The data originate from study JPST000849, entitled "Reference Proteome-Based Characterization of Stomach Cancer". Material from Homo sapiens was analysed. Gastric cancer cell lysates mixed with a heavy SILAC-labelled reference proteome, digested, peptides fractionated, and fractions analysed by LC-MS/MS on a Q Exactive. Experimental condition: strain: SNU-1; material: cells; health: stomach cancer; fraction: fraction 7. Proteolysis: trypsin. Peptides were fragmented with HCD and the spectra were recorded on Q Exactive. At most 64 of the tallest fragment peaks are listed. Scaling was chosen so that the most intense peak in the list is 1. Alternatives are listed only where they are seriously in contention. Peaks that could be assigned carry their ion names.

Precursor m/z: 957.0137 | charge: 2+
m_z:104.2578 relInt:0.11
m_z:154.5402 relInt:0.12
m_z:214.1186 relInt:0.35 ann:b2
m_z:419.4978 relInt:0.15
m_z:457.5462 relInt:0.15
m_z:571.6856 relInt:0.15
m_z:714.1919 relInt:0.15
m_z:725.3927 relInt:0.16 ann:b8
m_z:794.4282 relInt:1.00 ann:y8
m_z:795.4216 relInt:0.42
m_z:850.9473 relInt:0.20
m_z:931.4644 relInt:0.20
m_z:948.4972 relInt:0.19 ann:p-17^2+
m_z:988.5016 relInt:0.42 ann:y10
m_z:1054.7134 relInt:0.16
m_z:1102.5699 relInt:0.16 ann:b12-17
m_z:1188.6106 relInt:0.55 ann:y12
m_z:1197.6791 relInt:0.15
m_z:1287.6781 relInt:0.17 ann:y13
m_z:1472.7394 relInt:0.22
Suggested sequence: VNINGGAVSLGHPIGMSGAR[Label:13C(6)] - 90%
Chemical formula: C74[13C]6H135N27O25S
Calculated mass: 1912.0044 Da
Precursor error: +4.4 ppm
Share of listed intensity explained: 58%
Taxon: Homo sapiens
Observed mass: 1912.013 Da